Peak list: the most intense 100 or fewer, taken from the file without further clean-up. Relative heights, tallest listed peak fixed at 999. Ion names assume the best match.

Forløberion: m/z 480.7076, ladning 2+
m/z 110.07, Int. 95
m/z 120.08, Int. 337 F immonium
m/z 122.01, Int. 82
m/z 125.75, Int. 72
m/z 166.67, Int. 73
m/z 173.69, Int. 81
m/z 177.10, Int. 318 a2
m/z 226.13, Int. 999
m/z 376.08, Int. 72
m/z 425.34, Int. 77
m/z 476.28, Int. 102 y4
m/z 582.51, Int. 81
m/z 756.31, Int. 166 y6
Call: GFC[+45.9877]MSTLR [fairly high]
Calculated monoisotopic mass: 959.4027 Da
Error: -2.2 ppm
Intensity explained: 36%
Protein: WD repeat-containing protein 48 (WDR48, Q8TAF3)
Protein positions: 107-114

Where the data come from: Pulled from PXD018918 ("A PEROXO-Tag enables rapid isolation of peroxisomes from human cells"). The biological source of the sample is Homo sapiens. Recorded for this sample: strain: HEK293T; material: whole-cell lysate; extract: none (whole-cell digest); pool: Control-PEROXO and HA-PEROXO cells combined, high pH fractionated. The digesting enzyme was trypsin. Instrument used: Q Exactive HF-X.